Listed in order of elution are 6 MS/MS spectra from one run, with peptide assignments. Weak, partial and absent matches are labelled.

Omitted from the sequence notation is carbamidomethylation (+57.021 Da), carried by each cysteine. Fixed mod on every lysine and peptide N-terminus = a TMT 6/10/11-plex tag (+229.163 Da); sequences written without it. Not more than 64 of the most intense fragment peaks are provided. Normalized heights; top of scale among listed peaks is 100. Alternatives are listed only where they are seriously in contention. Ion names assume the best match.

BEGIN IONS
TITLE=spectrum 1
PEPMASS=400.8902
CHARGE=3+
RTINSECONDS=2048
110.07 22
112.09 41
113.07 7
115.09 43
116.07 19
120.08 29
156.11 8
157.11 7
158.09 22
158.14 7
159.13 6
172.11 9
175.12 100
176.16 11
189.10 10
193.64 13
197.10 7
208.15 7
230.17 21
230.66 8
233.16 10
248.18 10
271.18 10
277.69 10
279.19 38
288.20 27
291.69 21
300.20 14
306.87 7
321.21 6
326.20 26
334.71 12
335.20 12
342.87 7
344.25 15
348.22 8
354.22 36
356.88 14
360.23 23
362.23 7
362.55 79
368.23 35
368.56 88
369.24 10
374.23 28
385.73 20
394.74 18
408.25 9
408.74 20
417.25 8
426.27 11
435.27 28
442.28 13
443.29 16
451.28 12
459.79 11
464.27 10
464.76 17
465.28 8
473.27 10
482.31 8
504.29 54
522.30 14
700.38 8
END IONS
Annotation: none made
Putative peptide: no peptide assigned

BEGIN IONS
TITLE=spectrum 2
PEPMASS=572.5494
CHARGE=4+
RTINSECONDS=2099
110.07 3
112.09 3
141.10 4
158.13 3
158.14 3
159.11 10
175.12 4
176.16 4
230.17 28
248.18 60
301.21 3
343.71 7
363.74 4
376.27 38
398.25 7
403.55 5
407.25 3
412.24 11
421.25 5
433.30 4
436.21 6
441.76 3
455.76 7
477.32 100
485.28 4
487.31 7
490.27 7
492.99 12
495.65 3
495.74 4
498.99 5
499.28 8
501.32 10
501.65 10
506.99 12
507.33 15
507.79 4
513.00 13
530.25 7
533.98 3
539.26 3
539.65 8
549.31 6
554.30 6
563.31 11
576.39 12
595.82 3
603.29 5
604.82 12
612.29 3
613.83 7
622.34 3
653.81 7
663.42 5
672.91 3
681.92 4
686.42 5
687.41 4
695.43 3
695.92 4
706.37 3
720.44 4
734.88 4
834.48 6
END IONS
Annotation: none made
Putative peptide: unidentified

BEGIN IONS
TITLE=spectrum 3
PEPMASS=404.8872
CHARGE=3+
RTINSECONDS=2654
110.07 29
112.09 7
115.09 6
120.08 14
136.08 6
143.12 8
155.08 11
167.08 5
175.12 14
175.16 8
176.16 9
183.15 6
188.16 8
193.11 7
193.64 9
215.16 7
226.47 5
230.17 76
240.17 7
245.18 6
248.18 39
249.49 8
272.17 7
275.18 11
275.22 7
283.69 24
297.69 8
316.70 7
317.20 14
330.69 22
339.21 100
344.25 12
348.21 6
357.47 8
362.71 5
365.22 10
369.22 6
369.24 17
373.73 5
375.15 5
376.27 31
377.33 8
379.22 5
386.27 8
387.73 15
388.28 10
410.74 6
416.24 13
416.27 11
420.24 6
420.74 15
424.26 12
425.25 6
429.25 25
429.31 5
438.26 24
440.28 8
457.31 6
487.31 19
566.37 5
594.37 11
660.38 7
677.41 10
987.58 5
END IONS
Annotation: none made
Putative peptide: none found

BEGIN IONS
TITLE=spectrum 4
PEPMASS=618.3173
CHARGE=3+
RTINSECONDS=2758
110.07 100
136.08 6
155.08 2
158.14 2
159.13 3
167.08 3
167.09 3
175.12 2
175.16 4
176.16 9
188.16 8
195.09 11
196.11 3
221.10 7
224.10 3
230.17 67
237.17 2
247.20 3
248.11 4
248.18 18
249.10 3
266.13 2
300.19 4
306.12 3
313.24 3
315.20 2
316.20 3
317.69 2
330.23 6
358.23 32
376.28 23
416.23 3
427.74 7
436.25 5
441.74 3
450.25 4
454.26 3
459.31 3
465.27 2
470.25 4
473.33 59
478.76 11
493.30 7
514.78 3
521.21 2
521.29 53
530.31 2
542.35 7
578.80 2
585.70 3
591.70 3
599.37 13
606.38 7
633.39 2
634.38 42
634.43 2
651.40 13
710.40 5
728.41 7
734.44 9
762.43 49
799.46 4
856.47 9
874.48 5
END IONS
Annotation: none made
Putative peptide: unidentified

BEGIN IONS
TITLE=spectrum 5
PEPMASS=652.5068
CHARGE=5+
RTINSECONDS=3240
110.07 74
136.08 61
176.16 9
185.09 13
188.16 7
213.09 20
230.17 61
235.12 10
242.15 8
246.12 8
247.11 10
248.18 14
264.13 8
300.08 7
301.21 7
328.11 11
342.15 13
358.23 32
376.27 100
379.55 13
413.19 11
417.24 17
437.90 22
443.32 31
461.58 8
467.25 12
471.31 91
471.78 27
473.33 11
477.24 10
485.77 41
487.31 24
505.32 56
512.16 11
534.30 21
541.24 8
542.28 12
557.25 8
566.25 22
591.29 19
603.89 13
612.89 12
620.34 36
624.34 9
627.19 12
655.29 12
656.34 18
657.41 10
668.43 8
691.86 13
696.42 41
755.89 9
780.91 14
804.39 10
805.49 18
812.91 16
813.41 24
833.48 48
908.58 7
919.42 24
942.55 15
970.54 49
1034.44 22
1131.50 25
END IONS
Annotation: none made
Putative peptide: no confident match

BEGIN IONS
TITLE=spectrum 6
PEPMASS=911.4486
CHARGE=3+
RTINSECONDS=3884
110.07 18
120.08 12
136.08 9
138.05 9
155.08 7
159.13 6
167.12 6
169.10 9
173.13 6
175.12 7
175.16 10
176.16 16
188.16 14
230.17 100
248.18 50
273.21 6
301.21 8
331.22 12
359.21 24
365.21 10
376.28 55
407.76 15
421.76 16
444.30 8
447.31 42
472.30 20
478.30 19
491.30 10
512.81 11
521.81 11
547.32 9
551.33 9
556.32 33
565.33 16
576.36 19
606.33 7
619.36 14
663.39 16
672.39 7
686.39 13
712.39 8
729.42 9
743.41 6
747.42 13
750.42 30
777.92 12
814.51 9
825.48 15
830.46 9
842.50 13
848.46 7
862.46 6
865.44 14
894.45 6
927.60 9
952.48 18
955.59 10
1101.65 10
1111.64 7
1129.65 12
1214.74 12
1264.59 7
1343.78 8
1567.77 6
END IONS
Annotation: none made
Putative peptide: unidentified

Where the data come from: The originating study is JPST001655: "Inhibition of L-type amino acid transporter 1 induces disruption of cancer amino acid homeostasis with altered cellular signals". The sample originates from Homo sapiens. Experimental condition: material: biliary tract cancer cells; strain: KKU-213; time: 30 min; extract: Fe(III)-IMAC phosphopeptide enrichment. Protease used: trypsin. Measurements were performed with Q Exactive as the instrument.